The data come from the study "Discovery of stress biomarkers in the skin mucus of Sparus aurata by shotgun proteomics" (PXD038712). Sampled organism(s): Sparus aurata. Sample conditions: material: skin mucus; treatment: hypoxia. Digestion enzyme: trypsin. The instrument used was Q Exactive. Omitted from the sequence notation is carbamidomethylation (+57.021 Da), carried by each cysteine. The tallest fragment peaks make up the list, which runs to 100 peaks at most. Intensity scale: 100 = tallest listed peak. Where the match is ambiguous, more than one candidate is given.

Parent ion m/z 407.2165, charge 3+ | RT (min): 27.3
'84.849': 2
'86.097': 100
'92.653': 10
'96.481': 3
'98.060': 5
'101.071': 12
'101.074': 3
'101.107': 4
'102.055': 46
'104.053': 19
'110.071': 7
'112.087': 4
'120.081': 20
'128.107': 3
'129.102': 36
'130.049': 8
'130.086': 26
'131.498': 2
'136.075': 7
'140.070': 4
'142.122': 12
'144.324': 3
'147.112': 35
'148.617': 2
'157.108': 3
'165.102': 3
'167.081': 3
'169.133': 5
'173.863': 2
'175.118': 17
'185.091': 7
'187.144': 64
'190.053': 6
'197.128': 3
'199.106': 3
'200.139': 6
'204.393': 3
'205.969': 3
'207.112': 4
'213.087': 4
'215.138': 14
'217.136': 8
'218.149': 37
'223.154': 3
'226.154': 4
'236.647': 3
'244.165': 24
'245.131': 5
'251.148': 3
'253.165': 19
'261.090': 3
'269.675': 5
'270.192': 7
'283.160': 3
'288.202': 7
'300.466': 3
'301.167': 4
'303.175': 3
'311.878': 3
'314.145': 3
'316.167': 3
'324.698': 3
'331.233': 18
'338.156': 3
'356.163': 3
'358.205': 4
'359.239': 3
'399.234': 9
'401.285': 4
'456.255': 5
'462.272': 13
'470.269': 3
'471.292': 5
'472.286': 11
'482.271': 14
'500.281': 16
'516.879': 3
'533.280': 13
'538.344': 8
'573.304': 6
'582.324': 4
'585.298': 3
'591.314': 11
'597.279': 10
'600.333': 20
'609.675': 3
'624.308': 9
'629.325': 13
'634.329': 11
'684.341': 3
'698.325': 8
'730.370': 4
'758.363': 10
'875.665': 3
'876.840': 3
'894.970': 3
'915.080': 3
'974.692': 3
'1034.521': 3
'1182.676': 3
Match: LRETEEMLAK, probability 0.99
Modifications: none
Molecular formula: C51H90N14O18S
Monoisotopic mass: 1218.6278 Da
Bond coverage: 8 of 9
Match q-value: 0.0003
Protein: Charged multivesicular body protein 4c-like (chmp4ba, A0A671UQ97)
Measured neutral mass: 1218.628 Da
Fragment assignments:
ion	m/z
y1 +K	147.11
y2 +A	218.15
y3 +L	331.23
y4 +M	462.27
y5 +E	591.31
b2 +LR	270.19
b3 +E	399.23
b4 +T	500.28
b5 +E	629.33
b6 +E	758.36
y1-H2O	129.10
y1-NH3	130.09
y2-H2O	200.14
y5-H2O	573.30
b2-NH3	253.17
b4-H2O	482.27
a4	472.29
a6	730.37
int(MLA)	316.17
immonium L/I	86.10
immonium K	101.11
immonium E	102.06
immonium M	104.05
immonium R-NH3	112.09